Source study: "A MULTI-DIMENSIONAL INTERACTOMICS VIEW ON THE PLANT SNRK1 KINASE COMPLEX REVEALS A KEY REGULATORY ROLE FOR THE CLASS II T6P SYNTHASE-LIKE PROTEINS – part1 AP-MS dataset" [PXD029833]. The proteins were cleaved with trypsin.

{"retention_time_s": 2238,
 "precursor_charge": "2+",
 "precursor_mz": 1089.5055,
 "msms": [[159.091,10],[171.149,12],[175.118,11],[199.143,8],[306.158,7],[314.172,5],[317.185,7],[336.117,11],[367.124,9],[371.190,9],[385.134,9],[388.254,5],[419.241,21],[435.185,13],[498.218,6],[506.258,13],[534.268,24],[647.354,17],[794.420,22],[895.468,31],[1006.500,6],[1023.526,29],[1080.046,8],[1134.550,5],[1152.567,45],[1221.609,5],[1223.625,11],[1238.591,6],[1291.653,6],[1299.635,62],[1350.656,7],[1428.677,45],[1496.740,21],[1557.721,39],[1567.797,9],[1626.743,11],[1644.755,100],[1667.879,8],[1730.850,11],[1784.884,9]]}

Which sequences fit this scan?
VVDGYSEEFEQTFLDLMR
Reliability: 99%

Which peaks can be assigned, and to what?
175.118 = y1, 306.158 = y2, 419.241 = y3, 534.268 = y4, 647.354 = y5, 794.420 = y6, 895.468 = y7, 1023.526 = y8, 1152.567 = y9, 1299.635 = y10, 1428.677 = y11, 1557.721 = y12, 199.143 = b2, 314.172 = b3, 371.190 = b4, 1006.500 = y8-NH3, 1134.550 = y9-H2O, 171.149 = a2, 336.117 = int(DGY), 435.185 = int(VDGY)